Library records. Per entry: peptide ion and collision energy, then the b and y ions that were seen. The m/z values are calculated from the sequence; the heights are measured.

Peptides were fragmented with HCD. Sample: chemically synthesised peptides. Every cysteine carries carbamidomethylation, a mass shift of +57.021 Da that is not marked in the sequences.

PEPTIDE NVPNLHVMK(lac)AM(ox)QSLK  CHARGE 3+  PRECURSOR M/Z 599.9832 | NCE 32
147.1128 39% [y1]
214.1186 57% [b2]
260.1969 10% [y2]
311.1714 7% [b3]
338.1823 2% [b6 2+]
347.2289 19% [y3]
475.2875 4% [y4]
553.2948 1% [b9 2+]
562.2961 22% [y9 2+]
622.3229 16% [y5]
630.8256 22% [y10 2+]
687.3676 11% [y11 2+]
693.3600 19% [y6]
744.3891 7% [y12 2+]
769.8763 3% [b13 2+]
774.4257 1% [b7]
792.9155 100% [y13 2+]
826.4184 2% [b14 2+]
893.4761 17% [y7]
1024.5166 34% [y8]
1123.5850 4% [y9]
1260.6439 6% [y10]
1487.7709 1% [y12]

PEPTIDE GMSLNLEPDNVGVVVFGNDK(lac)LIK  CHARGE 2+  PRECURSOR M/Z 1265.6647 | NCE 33
147.1128 12% [y1]
189.0692 14% [b2]
260.1969 9% [y2]
276.1013 38% [b3]
373.2809 8% [y3]
389.1853 9% [b4]
503.2282 11% [b5]
573.3970 47% [y4]
616.3123 20% [b6]
688.4240 15% [y5]
745.3549 10% [b7]
802.4669 21% [y6]
859.4883 62% [y7]
1006.5568 100% [y8]
1105.6252 82% [y9]
1204.6936 71% [y10]
1303.7620 17% [y11]
1360.7834 87% [y12]
1459.8519 20% [y13]
1573.8948 21% [y14]
1785.9745 83% [y16]
1915.0171 7% [y17]

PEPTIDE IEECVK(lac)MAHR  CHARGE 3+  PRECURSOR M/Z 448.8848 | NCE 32
175.1190 100% [y1]
192.1111 2% [y3 2+]
243.1339 38% [b2]
257.6314 1% [y4 2+]
312.1779 53% [y2]
357.6894 13% [y5 2+]
372.1765 5% [b3]
383.2150 62% [y3]
407.2236 14% [y6 2+]
514.2555 94% [y4]
714.3716 65% [y5]
813.4399 44% [y6]
1033.4692 1% [b8]